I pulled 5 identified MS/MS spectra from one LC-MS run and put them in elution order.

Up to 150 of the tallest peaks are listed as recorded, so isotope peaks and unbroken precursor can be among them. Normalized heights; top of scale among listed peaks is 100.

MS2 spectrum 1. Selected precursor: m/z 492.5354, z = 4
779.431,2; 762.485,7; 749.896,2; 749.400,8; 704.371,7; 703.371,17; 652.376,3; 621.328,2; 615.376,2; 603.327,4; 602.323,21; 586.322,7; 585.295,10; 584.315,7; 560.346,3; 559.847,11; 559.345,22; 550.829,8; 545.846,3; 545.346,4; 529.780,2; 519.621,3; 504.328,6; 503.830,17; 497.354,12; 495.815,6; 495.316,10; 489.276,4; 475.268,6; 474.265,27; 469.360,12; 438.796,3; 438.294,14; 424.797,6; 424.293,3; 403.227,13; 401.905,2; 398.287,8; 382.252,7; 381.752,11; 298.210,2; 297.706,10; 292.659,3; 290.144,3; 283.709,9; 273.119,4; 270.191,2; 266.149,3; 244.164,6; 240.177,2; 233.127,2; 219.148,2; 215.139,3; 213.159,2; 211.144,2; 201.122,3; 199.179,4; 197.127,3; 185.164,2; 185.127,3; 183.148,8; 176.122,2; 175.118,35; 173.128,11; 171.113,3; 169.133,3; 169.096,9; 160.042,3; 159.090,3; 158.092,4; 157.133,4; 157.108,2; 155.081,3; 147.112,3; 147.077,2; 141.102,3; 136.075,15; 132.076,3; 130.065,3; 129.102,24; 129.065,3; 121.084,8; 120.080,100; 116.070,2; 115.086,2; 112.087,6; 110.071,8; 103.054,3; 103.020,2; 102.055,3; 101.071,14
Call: RLKVPPAINQFTQALDR [confident]
Mods: none | Monoisotopic mass: 1966.1112 Da
What each peak is: 175.118 y1, 290.144 y2, 403.227 y3, 474.265 y4, 602.323 y5, 703.371 y6, 270.191 b2, 398.287 b3, 497.354 b4, 297.706 b5(2+), 381.752 b7(2+), 438.294 b8(2+), 495.316 b9(2+), 559.345 b10(2+), 157.108 y1-H2O, 158.092 y1-NH3, 273.119 y2-NH3, 584.315 y5-H2O, 585.295 y5-NH3, 292.659 y5-H2O(2+), 240.177 b4-H2O(2+), 550.829 b10-NH3(2+), 469.360 a4, 141.102 int PA-CO, 157.133 int AI-CO, 169.096 int PA, 169.133 int VP-CO, 185.127 int AI, 197.127 int VP, 266.149 int PPA, 101.071 immonium Q, 112.087 immonium R-NH3, 120.080 immonium F, 121.084 immonium F 13C, 176.122 y1 13C, 298.210 b5(2+) 13C, 382.252 b7(2+) 13C, 438.796 b8(2+) 13C, 475.268 y4 13C, 495.815 b9(2+) 13C, 559.847 b10(2+) 13C, 560.346 b10(2+) 13C2, 603.327 y5 13C, 704.371 y6 13C

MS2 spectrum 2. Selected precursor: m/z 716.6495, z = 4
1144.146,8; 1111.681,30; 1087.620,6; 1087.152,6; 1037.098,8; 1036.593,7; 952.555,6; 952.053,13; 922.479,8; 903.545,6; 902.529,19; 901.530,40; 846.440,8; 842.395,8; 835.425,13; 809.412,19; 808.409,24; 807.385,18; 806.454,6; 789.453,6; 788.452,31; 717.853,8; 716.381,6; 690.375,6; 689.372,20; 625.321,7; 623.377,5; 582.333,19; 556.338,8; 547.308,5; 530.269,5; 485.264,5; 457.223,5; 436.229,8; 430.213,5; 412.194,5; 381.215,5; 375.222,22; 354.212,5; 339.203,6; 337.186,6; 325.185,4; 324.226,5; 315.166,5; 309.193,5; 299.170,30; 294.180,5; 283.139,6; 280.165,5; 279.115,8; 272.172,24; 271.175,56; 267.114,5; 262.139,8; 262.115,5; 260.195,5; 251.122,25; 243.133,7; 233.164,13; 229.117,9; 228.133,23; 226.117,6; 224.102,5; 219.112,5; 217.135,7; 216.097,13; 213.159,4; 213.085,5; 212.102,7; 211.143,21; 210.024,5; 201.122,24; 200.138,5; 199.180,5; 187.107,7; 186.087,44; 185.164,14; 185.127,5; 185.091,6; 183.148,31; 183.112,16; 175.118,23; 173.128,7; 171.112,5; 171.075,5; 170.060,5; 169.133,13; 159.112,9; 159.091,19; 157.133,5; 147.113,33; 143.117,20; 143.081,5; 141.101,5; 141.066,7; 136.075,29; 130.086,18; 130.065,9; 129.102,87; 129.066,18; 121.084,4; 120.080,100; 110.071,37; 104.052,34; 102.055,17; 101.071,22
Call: AGGLMFNTGIGQHILKNPLIVNSIIDK [confident]
Mods: none | Monoisotopic mass: 2862.5790 Da
What each peak is: 147.113 y1, 262.139 y2, 375.222 y3, 689.372 y6, 788.452 y7, 901.530 y8, 1111.681 y10, 556.338 y10(2+), 1087.152 y20(2+), 1144.146 y21(2+), 129.066 b2, 186.087 b3, 299.170 b4, 430.213 b5, 129.102 y1-H2O, 130.086 y1-NH3, 412.194 b5-H2O, 101.071 a2, 271.175 a4, 228.133 int GGL, 315.166 int NSI, 324.226 int PLI, 325.185 int NPL, 436.229 int IGQH, 104.052 immonium M, 110.071 immonium H, 120.080 immonium F, 121.084 immonium F 13C, 690.375 y6 13C, 789.453 y7 13C, 902.529 y8 13C

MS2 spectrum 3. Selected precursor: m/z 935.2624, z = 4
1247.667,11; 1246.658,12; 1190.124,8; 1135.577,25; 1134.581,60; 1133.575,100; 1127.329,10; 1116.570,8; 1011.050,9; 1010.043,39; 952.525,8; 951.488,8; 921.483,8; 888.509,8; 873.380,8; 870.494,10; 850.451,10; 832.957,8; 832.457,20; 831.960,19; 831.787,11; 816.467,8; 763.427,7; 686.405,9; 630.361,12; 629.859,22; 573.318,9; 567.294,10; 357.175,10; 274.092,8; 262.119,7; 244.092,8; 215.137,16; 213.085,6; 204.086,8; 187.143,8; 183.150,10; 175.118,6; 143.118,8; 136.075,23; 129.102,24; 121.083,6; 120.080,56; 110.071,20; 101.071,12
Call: VASGKLPINHQIIYQLQDVFNLLPDASLQEFVK [fairly confident]
Mods: none | Monoisotopic mass: 3737.0192 Da
What each peak is: 763.427 y6, 850.451 y7, 921.483 y8, 1133.575 y10, 567.294 y10(2+), 1246.658 y11, 573.318 b11(2+), 629.859 b12(2+), 686.405 b13(2+), 831.960 b15(2+), 888.509 b16(2+), 952.525 b17(2+), 1010.043 b18(2+), 1190.124 b21(2+), 129.102 y1-H2O, 1116.570 y10-NH3, 143.118 a2, 213.085 int PD, 244.092 int QD, 357.175 int LQD, 101.071 immonium Q, 110.071 immonium H, 120.080 immonium F, 136.075 immonium Y, 121.083 immonium F 13C, 630.361 b12(2+) 13C, 832.457 b15(2+) 13C, 832.957 b15(2+) 13C2, 1134.581 y10 13C, 1135.577 y10 13C2, 1247.667 y11 13C

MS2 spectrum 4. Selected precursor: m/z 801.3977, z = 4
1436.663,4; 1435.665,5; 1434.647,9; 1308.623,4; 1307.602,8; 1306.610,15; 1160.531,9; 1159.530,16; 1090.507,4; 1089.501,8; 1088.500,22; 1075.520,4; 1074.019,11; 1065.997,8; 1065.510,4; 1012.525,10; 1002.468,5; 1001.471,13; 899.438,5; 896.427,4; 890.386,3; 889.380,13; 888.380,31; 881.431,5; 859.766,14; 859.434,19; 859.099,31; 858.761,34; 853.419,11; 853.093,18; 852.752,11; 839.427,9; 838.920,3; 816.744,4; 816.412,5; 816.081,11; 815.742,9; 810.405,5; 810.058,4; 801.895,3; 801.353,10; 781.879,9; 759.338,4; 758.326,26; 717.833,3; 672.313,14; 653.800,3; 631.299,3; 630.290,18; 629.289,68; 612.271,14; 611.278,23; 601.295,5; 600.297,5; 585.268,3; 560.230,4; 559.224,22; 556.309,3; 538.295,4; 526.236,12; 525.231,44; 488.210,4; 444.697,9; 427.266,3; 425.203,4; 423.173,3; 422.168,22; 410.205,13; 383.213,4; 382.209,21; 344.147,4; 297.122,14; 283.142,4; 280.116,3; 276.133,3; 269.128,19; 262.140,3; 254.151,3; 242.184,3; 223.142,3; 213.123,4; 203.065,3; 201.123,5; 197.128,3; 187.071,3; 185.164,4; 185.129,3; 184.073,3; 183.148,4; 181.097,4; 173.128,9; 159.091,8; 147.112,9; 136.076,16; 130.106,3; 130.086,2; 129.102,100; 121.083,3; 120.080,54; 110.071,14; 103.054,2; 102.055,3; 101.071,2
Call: VITAFNDGLNHLDSLKGTFASLSELHC[+57.0215]DK [fairly confident]
Mods: carbamidomethylation on C27 | Monoisotopic mass: 3201.5765 Da
What each peak is: 147.112 y1, 262.140 y2, 422.168 y3, 559.224 y4, 280.116 y4(2+), 672.313 y5, 888.380 y7, 444.697 y7(2+), 1001.471 y8, 1088.500 y9, 1159.530 y10, 1306.610 y11, 653.800 y11(2+), 129.102 y1-H2O, 130.086 y1-NH3, 185.164 a2, 102.055 immonium E, 110.071 immonium H, 120.080 immonium F, 121.083 immonium F 13C, 130.106 y1-H2O 13C, 423.173 y3 13C, 560.230 y4 13C, 889.380 y7 13C, 890.386 y7 13C2, 1002.468 y8 13C, 1089.501 y9 13C, 1090.507 y9 13C2, 1160.531 y10 13C

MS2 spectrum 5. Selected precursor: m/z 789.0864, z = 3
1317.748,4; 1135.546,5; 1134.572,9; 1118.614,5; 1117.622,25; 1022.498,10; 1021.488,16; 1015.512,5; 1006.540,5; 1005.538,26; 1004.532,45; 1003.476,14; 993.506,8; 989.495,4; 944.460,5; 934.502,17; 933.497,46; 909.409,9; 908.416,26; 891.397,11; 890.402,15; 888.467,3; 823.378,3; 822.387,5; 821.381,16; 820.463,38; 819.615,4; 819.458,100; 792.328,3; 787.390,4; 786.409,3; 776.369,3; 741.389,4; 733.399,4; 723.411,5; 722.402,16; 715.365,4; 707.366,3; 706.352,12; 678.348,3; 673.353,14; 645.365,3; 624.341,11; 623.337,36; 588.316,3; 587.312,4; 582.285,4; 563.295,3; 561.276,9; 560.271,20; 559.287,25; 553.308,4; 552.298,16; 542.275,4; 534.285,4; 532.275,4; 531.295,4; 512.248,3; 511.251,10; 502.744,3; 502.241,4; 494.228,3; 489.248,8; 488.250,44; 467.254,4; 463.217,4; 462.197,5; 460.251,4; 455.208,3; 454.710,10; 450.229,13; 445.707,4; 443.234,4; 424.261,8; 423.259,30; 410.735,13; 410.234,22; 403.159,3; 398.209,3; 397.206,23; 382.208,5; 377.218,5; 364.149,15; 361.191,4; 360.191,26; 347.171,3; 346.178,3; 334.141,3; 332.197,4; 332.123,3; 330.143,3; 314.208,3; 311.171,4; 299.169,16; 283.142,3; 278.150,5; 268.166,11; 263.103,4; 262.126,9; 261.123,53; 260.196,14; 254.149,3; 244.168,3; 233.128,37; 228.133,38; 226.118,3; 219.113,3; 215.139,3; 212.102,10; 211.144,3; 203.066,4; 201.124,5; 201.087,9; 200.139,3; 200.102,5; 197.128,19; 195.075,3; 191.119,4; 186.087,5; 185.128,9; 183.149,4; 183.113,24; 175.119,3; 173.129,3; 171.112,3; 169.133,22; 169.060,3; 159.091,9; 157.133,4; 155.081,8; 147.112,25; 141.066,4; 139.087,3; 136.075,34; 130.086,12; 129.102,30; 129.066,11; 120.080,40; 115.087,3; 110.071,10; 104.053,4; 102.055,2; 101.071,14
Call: GAVPYVQAFDSLLANPVAEYLK [confident]
Mods: none | Monoisotopic mass: 2364.2365 Da
What each peak is: 147.112 y1, 260.196 y2, 423.259 y3, 552.298 y4, 623.337 y5, 722.402 y6, 819.458 y7, 410.234 y7(2+), 467.254 y8(2+), 1004.532 y9, 1117.622 y10, 1317.748 y12, 129.066 b2, 228.133 b3, 488.250 b5, 587.312 b6, 715.365 b7, 786.409 b8, 933.497 b9, 1135.546 b11, 129.102 y1-H2O, 130.086 y1-NH3, 534.285 y4-H2O, 101.071 a2, 200.139 a3, 460.251 a5, 157.133 int LA-CO, 169.133 int VP-CO, 171.112 int AV, 173.129 int SL-CO, 183.113 int SL-H2O, 185.128 int LA, 186.087 int AN, 191.119 int AF-CO, 197.128 int VP, 200.102 int QA, 201.087 int AE, 201.124 int SL, 203.066 int DS, 212.102 int NP, 219.113 int AF, 233.128 int PY-CO, 261.123 int PY, 263.103 int FD, 268.166 int AVP, 283.142 int ANP, 299.169 int VQA, 311.171 int NPV, 314.208 int SLL, 334.141 int AFD, 347.171 int QAF, 360.191 int VPY, 364.149 int AEY, 382.208 int ANPV, 397.206 int PVAE, 462.197 int QAFD, 463.217 int FDSL, 559.287 int PYVQA, 560.271 int PVAEY, 673.353 int PVAEYL, 706.352 int PYVQAF, 102.055 immonium E, 120.080 immonium F, 136.075 immonium Y, 262.126 int PY 13C, 398.209 int PVAE 13C, 410.735 y7(2+) 13C, 424.261 y3 13C, 561.276 int PVAEY 13C, 588.316 b6 13C, 624.341 y5 13C, 723.411 y6 13C, 820.463 y7 13C, 934.502 b9 13C, 1005.538 y9 13C, 1006.540 y9 13C2

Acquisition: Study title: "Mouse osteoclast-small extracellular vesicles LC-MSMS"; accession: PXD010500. The sample was sourced from Mus musculus. The sample: strain: RAW264.7; material: small extracellular vesicles from maturing osteoclasts; treatment: RANKL 100 ng/mL and M-CSF 10 ng/mL; medium: alpha-MEM with 10% FBS; extract: 100,000 g pellet, tryptic digest. Proteins were proteolysed with trypsin. Acquired on Q Exactive.